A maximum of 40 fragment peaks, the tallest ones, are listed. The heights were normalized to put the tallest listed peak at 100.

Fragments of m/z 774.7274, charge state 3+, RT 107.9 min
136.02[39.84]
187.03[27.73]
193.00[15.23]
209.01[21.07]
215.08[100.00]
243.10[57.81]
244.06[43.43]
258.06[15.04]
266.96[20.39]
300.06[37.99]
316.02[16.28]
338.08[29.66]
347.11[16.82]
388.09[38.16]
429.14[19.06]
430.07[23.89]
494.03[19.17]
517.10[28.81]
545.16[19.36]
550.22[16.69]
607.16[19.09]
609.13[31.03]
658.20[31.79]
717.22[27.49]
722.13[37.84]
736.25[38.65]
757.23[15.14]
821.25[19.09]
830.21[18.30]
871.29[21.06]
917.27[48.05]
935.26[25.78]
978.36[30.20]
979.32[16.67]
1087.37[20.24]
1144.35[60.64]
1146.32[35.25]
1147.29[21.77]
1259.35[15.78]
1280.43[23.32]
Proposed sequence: LEGELVAHEPAIQNVLDM[Oxidation]AEK (0.99)
Molecular formula: C100H164N26O35S; Calculated monoisotopic mass: 2321.1573 Da; Mass error: +1.3 ppm; Intensity explained: 43%; Backbone bonds with an ion: 12 of 20; Taxon: Homo sapiens; Order not fixed by the main ion series: L1-E2, L5-E9, P10-A11, A19-K21
Ions assigned: 215.08 is a2+; 243.10 is b2+; 258.06 is y2-H2O+; 300.06 is b3+; 347.11 is y3+; 429.14 is b4+; 494.03 is y4+; 609.13 is y5+; 722.13 is y6+; 821.25 is y7+; 935.26 is y8+; 978.36 is b9+; 979.32 is b9+ isotope; 1146.32 is b11+; 1147.29 is b11+ isotope; 1259.35 is b12+

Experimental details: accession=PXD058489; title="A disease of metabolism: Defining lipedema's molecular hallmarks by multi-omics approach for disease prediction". Organism(s): Homo sapiens. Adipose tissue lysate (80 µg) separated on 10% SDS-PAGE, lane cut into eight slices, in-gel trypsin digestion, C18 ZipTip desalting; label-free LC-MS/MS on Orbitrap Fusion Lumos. The sample: run type: fraction series; material: subcutaneous adipose tissue; fraction: gel slice 1. Proteins were cut into peptides with trypsin. Data acquired on Orbitrap Fusion Lumos. Fragment m/z values are accurate only to about 0.5.